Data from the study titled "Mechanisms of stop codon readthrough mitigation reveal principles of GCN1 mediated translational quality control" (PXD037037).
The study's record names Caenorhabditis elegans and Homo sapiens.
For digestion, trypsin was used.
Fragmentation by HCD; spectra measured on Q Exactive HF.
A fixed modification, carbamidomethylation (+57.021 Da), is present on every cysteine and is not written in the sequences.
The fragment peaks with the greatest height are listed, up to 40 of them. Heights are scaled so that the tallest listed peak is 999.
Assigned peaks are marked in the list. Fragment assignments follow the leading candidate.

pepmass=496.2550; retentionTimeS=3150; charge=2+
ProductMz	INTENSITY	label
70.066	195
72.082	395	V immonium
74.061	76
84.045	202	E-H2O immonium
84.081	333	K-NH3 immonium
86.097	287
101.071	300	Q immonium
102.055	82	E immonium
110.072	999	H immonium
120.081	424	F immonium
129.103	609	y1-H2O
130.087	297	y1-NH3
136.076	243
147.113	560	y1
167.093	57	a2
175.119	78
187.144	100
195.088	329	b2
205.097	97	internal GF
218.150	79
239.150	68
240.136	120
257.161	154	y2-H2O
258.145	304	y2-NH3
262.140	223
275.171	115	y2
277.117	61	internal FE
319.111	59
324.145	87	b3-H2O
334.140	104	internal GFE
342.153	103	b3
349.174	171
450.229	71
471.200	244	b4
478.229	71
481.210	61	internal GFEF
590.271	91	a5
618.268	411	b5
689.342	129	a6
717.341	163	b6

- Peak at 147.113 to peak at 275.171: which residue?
  Gap 128.058: glutamine (Q), residue mass 128.059.

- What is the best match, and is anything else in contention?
  HGFEFVQK (99%)

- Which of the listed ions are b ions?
  b2, b3, b4, b5 and b6.

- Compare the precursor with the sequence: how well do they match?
  Calc. m/z 496.2534, error +3.2 ppm.